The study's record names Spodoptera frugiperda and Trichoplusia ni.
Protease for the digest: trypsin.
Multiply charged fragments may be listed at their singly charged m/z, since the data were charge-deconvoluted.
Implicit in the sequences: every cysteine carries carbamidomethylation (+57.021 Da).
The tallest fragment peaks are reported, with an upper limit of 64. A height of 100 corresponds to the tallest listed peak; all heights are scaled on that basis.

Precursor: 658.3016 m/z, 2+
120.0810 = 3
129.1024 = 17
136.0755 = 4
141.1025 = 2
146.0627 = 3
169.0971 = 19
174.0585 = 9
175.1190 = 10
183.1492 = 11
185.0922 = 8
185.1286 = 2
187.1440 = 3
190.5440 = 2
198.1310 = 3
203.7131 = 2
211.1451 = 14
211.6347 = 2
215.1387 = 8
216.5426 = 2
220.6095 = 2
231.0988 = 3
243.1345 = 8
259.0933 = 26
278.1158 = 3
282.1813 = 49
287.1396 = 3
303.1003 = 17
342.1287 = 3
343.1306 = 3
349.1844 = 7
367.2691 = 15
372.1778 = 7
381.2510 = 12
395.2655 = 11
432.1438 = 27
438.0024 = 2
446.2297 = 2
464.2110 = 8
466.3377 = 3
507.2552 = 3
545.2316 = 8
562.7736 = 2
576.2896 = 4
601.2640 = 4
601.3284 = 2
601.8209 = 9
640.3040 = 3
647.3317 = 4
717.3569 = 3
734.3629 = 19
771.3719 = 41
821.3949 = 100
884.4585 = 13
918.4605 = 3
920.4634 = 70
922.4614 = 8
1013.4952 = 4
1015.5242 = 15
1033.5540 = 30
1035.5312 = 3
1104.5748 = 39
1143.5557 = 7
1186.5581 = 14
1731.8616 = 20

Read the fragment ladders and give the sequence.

In neutral form, the 2+ precursor at m/z 658.3016 has a mass of 1314.589 Da.

y ions: C-terminus first, starting mass water plus a proton (19.018):
y1 175.1190: +156.1012 = R
y3 349.1844: +174.0654 = tentatively S + S
y4 464.2110: +115.0266 = D
y5 601.2640: +137.0530 = H
y7 771.3719: +170.1079 = maybe A + V, or G + L/I; order not shown
y8 884.4585: +113.0866 = L/I
y9 1013.4952: +129.0367 = E
Final y -> MH+: 302.10 = an unassigned stretch

The b series is read from the N-terminus and starts from a proton (1.007):
b1 174.0585: +173.0512 = M with the terminal +42.01
b2 303.1003: +129.0418 = E
b3 432.1438: +129.0435 = E
b4 545.2316: +113.0878 = L/I

Together the steps give (ac)-MEEL[170.1079]HD[174.0654]R, with each open stretch written as its mass. L stands for leucine or isoleucine, which have the same mass.

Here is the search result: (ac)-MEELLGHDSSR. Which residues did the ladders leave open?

- LG: calculated 170.106, observed 170.1079
- SS: calculated 174.064, observed 174.0654
Whole peptide: calculated 1314.587 Da, measured 1314.589.

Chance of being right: 99%
Annotation:
175.1190: y(1) +R
349.1844: y(3) +SS
464.2110: y(4) +D
601.2640: y(5) +H
771.3719: y(7) +LG
884.4585: y(8) +L
1013.4952: y(9) +E
507.2552: y(9)++
174.0585: b(1) +(ac)-M
303.1003: b(2) +E
432.1438: b(3) +E
545.2316: b(4) +L
562.7736: y(10)-H2O++
640.3040: b(5)-H2O
146.0627: a(1)
372.1778: EEL internal